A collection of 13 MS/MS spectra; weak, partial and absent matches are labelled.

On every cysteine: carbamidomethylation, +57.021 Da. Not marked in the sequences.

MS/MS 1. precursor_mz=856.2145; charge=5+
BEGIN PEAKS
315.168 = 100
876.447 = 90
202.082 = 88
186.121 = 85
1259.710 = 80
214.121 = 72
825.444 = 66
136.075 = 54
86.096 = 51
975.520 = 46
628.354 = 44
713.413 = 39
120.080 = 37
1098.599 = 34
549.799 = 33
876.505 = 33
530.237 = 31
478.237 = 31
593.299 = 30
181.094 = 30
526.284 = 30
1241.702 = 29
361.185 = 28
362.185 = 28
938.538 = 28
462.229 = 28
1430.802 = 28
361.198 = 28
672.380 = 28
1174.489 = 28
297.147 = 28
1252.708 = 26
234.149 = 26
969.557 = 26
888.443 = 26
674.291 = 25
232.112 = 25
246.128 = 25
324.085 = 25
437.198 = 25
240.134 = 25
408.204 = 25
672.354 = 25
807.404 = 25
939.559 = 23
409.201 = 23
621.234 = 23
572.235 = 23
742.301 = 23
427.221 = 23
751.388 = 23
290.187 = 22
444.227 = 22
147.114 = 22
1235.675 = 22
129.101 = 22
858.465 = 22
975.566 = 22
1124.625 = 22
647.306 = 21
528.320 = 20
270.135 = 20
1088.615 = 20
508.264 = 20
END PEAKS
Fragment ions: y1 at 147.114, y2 at 234.149, y6 at 628.354, y8 at 876.447, y9 at 975.520, y10 at 1088.615, b2 at 202.082, b3 at 315.168, b4 at 478.237, y1-H2O at 129.101, b5-NH3 at 621.234, Imm-L/I at 86.096, Imm-F at 120.080, Imm-Y at 136.075
Best candidate: SNLYCLKPTICSDQDNYCVTVSASAGIGNLVTFGHSLSK (confidence 60%)

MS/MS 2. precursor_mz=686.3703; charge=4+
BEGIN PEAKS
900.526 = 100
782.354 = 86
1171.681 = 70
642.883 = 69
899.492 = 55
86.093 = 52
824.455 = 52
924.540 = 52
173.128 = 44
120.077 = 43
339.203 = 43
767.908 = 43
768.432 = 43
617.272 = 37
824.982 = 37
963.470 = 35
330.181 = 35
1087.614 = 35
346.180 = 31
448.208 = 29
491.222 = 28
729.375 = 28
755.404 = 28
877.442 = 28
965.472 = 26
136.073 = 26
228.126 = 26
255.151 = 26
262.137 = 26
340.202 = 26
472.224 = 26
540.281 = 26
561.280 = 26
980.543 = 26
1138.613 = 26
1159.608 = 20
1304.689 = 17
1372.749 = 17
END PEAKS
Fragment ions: y2 at 262.137, y3 at 448.208, y7 at 899.492, y13²⁺ at 767.908, y14²⁺ at 824.455, b4 at 491.222, b7 at 782.354, b6-H2O at 617.272, int PLQ at 339.203, Imm-Y at 136.073
Best candidate: NTFQSGFLSILYSIGSKPLQIWDK (confidence 90%)
Matched intensity: 29% | Bond coverage: 7 of 23

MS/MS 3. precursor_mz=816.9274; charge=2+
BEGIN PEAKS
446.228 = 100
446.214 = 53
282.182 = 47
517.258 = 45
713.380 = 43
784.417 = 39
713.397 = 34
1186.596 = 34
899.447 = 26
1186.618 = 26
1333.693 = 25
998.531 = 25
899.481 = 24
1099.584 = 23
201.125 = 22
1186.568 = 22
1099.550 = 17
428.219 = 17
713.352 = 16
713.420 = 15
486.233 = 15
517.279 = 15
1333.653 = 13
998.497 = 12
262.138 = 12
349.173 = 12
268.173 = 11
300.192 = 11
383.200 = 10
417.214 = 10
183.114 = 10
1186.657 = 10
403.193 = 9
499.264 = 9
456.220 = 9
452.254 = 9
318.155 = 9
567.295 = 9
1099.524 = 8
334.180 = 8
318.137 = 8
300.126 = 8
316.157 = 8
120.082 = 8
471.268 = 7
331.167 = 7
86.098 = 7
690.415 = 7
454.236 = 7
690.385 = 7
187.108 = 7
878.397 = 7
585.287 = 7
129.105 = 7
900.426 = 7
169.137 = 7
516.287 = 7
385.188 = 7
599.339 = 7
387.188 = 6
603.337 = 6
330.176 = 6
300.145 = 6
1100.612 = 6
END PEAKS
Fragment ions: y2 at 262.138, y3 at 349.173, y4 at 446.228, y5 at 517.258, y7 at 713.380, y8 at 784.417, y9 at 899.447, y10 at 998.531, y11 at 1099.550, y12 at 1186.596, y13 at 1333.653, b2 at 201.125, b3 at 300.192, y3-H2O at 331.167, y4-H2O at 428.219, y12-NH3²⁺ at 585.287, b2-H2O at 183.114, b3-H2O at 282.182, b5-H2O at 516.287, int SV at 187.108, int TVDA at 387.188, Imm-L/I at 86.098, Imm-F at 120.082
Best candidate: LSVFSTVDAPVAPSDK (confidence 99%)
Matched intensity: 51% | Bond coverage: 12 of 15

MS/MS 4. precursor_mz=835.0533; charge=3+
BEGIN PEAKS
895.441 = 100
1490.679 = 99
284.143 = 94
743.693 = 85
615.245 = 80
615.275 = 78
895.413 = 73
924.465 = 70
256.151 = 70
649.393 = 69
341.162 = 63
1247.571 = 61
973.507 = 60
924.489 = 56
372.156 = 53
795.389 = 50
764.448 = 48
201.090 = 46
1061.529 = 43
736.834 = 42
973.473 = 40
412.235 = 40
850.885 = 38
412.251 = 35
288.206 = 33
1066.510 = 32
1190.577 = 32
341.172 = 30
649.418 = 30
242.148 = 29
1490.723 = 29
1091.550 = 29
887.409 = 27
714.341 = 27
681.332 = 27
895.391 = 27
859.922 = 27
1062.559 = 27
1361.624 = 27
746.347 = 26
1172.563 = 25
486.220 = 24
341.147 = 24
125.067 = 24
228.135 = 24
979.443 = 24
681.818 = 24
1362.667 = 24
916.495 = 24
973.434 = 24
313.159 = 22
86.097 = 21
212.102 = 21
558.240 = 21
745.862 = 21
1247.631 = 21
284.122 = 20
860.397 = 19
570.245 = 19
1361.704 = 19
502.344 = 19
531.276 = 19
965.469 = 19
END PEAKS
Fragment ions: y2 at 288.206, y4 at 502.344, y5 at 649.393, y6 at 764.448, y7 at 924.465, y8 at 1061.529, y8²⁺ at 531.276, y9 at 1190.577, y10 at 1247.571, y11 at 1361.624, y11²⁺ at 681.332, y12 at 1490.679, y13²⁺ at 795.389, y15²⁺ at 895.413, y17²⁺ at 973.473, y18²⁺ at 1066.510, y19³⁺ at 743.693, b3 at 372.156, b4 at 558.240, b5 at 615.245, b6 at 714.341, y9-H2O at 1172.563, y12-H2O²⁺ at 736.834, y14-H2O²⁺ at 850.885, int GVA at 228.135, int PWG at 341.162, Imm-L/I at 86.097
Best candidate: [Gln->pyro-Glu]-QYPWGVAEVENGEHCDFTILR (confidence 99%)
Matched intensity: 50% | Bond coverage: 16 of 20

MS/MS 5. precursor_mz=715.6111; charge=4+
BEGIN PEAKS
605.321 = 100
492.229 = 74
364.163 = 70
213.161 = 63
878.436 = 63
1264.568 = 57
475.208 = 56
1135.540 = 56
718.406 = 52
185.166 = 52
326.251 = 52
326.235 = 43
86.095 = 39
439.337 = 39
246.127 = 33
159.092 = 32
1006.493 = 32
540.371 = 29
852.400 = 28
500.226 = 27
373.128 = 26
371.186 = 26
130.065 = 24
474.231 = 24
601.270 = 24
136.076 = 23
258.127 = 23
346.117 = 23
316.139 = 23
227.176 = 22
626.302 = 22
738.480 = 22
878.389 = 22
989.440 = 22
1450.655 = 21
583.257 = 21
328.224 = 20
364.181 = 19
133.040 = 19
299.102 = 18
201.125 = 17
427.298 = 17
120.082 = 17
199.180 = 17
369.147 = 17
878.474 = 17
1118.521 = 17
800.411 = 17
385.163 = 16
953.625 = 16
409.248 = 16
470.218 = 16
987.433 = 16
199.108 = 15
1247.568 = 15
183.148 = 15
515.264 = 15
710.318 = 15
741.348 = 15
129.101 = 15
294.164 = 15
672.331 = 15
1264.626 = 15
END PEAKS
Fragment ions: y3 at 364.163, y4 at 492.229, y5 at 605.321, y6 at 718.406, y7 at 878.436, y8 at 1006.493, y9 at 1135.540, y10 at 1264.568, y11 at 1450.655, b2 at 213.161, b3 at 326.251, b4 at 439.337, b5 at 540.371, b7 at 738.480, y4-NH3 at 475.208, y8-NH3 at 989.440, y9-NH3 at 1118.521, y10-NH3 at 1247.568, a2 at 185.166, int LIT at 328.224, int PTPL at 409.248, int QCII at 515.264, int PLCET at 601.270, Imm-L/I at 86.095, Imm-W at 159.092
Best candidate: VILITPTPLCETAWEEQCIIQGCK (confidence 90%)
Matched intensity: 57% | Bond coverage: 14 of 23

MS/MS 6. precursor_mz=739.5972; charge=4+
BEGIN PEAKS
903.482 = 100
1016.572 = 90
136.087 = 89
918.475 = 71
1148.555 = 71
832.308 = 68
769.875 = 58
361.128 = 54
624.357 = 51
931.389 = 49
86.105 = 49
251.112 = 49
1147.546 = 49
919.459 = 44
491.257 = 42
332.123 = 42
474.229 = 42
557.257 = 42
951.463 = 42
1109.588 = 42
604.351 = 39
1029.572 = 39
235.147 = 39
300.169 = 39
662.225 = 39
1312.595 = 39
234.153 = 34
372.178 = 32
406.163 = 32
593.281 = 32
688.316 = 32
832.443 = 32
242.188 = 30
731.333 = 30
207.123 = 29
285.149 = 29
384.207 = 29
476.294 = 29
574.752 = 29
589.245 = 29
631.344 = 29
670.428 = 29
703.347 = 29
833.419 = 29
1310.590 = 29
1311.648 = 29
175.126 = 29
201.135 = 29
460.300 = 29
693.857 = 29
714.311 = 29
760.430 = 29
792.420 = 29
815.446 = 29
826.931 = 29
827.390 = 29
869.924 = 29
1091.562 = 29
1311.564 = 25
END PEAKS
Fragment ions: y8 at 918.475, y10 at 1147.546, y11 at 1310.590, y13²⁺ at 769.875, y15²⁺ at 869.924, y16²⁺ at 951.463, y12-H2O²⁺ at 703.347
Best candidate: EASMMEYVLYSLDLYNDSAHYALTR (confidence 90%)
Matched intensity: 13% | Bond coverage: 6 of 24

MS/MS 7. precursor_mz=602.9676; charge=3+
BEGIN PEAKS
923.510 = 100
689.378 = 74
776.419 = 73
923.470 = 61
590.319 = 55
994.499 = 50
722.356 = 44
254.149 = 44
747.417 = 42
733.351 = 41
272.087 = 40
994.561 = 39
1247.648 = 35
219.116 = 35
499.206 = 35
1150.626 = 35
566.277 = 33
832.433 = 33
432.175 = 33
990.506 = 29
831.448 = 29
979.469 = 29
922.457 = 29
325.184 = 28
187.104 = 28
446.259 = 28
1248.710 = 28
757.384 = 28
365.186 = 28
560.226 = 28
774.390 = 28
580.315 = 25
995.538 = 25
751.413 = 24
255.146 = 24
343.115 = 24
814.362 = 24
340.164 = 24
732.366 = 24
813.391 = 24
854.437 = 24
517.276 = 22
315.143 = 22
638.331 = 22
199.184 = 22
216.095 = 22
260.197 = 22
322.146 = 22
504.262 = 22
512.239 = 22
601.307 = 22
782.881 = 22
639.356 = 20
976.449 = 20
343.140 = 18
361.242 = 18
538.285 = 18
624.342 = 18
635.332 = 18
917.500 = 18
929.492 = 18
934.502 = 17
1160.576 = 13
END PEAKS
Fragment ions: y2 at 260.197, y3 at 361.242, y5 at 590.319, y6 at 689.378, y7 at 776.419, y8 at 923.470, y11 at 1150.626, y12 at 1247.648, y12²⁺ at 624.342, b5 at 432.175, b6 at 560.226, y10-H2O²⁺ at 538.285, b3-H2O at 272.087, int PGV at 254.149
Best candidate: DSSAAQPGVAFSVDNTIK (confidence 99%)
Matched intensity: 29% | Bond coverage: 9 of 17

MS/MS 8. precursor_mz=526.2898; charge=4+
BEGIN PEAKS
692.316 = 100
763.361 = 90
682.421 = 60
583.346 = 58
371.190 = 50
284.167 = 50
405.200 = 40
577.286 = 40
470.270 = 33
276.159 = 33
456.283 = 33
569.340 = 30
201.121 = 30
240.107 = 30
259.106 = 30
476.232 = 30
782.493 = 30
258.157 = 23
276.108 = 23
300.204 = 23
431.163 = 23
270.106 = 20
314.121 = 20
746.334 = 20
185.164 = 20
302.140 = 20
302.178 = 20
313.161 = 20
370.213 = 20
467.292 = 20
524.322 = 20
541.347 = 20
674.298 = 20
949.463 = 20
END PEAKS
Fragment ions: y2 at 276.159, y3 at 405.200, y4 at 476.232, y5 at 577.286, y6 at 692.316, y7 at 763.361, y9 at 949.463, b5 at 583.346, b6 at 682.421, y6-H2O at 674.298, y7-NH3 at 746.334, a2 at 185.164, int TAE at 302.140
Best candidate: LVLEQVVTSIASVADTAEEK (confidence 90%)
Matched intensity: 49% | Bond coverage: 9 of 19

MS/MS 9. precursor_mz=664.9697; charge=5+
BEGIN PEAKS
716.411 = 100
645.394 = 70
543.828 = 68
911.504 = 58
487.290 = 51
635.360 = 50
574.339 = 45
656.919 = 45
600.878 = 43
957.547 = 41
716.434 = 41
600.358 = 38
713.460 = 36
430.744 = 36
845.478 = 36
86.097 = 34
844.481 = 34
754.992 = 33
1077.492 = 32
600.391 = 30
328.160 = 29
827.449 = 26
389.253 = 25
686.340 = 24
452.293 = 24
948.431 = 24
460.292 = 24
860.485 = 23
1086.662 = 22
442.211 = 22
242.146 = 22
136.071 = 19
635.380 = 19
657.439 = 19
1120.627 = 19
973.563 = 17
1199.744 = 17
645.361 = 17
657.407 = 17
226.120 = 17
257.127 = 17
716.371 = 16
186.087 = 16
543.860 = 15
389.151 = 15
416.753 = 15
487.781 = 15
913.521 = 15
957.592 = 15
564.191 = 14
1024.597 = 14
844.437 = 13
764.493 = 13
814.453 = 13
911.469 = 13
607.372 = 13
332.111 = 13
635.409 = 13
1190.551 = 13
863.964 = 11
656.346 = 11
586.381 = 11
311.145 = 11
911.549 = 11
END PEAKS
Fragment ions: y3 at 389.253, y4 at 460.292, y5 at 574.339, y6 at 645.361, y7 at 716.411, y8 at 844.481, y9 at 957.547, y10 at 1120.627, b5 at 635.360, b7 at 860.485, b7²⁺ at 430.744, b8 at 973.563, b8²⁺ at 487.290, b9 at 1086.662, b9²⁺ at 543.828, b10 at 1199.744, b10²⁺ at 600.358, b11²⁺ at 656.919, b12²⁺ at 713.460, y8-NH3 at 827.449, a5 at 607.372, int GQ at 186.087, int PQ at 226.120, int AGQ at 257.127, int SED at 332.111, int PQLL at 452.293, Imm-L/I at 86.097, y8 M+1 at 845.478
Best candidate: IREHVPQLLLLLTAGQSEDSYLQAANALTR (confidence 90%)
Matched intensity: 54% | Bond coverage: 15 of 29

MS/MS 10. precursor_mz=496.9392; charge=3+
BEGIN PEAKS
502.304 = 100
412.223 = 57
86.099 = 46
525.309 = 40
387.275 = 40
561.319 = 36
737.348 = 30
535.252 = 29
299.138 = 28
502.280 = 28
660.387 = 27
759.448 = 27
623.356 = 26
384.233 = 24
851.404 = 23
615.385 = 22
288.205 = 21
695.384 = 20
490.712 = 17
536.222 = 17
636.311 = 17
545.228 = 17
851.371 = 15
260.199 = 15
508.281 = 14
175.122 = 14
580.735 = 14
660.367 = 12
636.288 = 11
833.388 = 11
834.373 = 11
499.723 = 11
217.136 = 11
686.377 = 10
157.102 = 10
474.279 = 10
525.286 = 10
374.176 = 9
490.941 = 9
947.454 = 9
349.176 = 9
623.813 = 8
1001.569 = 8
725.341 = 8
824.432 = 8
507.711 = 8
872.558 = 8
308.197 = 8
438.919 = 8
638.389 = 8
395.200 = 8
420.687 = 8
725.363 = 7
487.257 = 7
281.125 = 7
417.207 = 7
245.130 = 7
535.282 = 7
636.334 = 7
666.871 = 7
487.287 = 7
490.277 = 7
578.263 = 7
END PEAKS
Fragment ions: y1 at 175.122, y4 at 474.279, y5 at 561.319, y6 at 660.387, y7 at 759.448, y9 at 1001.569, y11²⁺ at 623.356, y12²⁺ at 666.871, y13²⁺ at 695.384, b2 at 157.102, y13-H2O²⁺ at 686.377, prec-H2O³⁺ at 490.941, int PFE at 374.176, int PFEL at 487.257, Imm-L/I at 86.099
Best candidate: VGSPFELVVSGNKR (confidence 99%)
Matched intensity: 25% | Bond coverage: 9 of 13

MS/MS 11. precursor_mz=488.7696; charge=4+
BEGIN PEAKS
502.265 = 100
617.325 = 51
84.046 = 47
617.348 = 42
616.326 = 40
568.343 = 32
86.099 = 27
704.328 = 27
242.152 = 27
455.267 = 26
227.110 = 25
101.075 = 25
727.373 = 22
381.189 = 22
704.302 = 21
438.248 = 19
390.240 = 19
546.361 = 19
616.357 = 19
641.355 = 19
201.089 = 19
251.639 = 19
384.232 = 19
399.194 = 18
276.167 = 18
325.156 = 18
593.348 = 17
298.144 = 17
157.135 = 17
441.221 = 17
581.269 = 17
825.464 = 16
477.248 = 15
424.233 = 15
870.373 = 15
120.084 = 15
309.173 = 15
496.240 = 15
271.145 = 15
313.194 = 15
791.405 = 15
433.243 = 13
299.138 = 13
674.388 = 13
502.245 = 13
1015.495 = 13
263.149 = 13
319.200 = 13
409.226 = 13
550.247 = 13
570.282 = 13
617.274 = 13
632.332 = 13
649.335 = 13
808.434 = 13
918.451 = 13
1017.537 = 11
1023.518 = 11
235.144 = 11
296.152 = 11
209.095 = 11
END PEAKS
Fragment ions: y3 at 319.200, y4 at 390.240, y6 at 616.326, y10 at 1015.495, b5 at 455.267, b6 at 568.343, y5-NH3 at 502.245, y7-NH3 at 727.373, a2 at 157.135, Imm-E-H2O at 84.046, Imm-L/I at 86.099
Best candidate: ALQAAIQQLAEAQPEATAK (confidence 90%)
Matched intensity: 22% | Bond coverage: 6 of 18

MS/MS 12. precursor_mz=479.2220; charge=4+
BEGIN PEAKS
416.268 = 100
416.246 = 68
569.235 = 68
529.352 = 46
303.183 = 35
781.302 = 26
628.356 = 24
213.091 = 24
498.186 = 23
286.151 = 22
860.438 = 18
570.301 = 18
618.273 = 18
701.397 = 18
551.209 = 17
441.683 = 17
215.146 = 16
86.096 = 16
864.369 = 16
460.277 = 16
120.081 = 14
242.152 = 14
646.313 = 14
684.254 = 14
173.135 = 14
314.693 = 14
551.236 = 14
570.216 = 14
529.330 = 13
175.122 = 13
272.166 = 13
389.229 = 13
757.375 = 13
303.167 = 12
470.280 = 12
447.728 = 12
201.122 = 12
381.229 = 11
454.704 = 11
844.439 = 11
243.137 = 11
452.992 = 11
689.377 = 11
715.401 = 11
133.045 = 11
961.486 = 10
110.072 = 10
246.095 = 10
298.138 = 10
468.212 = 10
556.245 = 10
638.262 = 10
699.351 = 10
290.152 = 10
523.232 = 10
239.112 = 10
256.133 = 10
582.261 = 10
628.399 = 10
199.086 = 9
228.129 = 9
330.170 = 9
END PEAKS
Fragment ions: y1 at 175.122, y2 at 303.183, y3 at 416.268, y4 at 529.352, y5 at 689.377, y7 at 860.438, y8 at 961.486, b5 at 498.186, b6 at 569.235, b8 at 781.302, b9²⁺ at 441.683, b12²⁺ at 556.245, y2-NH3 at 286.151, Imm-L/I at 86.096, Imm-H at 110.072
Best candidate: GSHTDAPDTATGNCLLQR (confidence 99%)
Matched intensity: 39% | Bond coverage: 12 of 17

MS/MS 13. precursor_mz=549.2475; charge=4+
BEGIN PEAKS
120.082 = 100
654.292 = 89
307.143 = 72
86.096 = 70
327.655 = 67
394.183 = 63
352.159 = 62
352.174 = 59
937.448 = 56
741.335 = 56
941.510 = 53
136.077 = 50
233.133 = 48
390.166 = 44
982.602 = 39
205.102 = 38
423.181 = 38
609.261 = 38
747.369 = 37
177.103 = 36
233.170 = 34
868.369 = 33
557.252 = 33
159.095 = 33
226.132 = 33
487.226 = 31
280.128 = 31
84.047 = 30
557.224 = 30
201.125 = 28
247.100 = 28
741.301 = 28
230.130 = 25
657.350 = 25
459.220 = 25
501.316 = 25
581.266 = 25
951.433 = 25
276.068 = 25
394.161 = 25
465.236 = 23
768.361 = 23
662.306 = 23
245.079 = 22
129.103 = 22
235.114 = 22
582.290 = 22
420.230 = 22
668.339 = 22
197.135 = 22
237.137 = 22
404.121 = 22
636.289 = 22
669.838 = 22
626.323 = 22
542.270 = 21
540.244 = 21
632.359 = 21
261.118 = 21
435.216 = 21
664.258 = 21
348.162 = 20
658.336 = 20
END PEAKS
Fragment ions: y2 at 307.143, y3 at 394.183, y5 at 654.292, y5²⁺ at 327.655, y6 at 741.335, y8 at 937.448, b3 at 352.159, b7 at 868.369, y1-H2O at 129.103, y5-H2O at 636.289, a2 at 177.103, int PYE at 390.166, Imm-L/I at 86.096, Imm-F at 120.082, Imm-Y at 136.077
Best candidate: GFFICDQPYEPVSPYSCK (confidence 90%)
Matched intensity: 39% | Bond coverage: 7 of 17

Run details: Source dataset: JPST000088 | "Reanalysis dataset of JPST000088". Source organism: Homo sapiens. Protein cleavage by trypsin. Instrument: TripleTOF 5600.